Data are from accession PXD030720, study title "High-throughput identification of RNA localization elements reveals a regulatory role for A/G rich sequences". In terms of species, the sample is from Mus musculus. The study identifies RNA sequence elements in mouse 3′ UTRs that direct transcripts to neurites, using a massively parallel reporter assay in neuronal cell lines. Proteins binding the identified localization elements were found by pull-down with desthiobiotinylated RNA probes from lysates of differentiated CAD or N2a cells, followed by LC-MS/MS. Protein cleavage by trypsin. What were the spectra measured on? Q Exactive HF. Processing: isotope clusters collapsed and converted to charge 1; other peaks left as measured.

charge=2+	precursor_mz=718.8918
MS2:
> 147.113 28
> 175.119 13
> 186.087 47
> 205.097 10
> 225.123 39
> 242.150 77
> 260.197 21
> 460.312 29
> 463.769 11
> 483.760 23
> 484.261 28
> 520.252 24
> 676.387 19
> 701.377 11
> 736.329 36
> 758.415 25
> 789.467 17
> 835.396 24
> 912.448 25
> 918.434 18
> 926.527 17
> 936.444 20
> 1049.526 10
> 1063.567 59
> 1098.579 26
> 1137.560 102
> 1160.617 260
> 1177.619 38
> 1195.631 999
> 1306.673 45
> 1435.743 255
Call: LQPGDHLTDVTLK - high
Chemical formula: C63H105N17O21
Measured neutral mass: 1435.769 Da
Residues the ladder does not order: L1-Q2, G4-D5, T8-D9, V10-T11
Peak annotations: 147.113 [y1 +K], 260.197 [y2 +L], 460.312 [y4 +VT], 676.387 [y6 +TD], 789.467 [y7 +L], 926.527 [y8 +H], 463.769 [y8++], 1098.579 [y10 +GD], 1195.631 [y11 +P], 242.150 [b2 +LQ], 1177.619 [y11-H2O], 1306.673 [y12-NH3], 225.123 [b2-NH3], 520.252 [int(PGDHL)]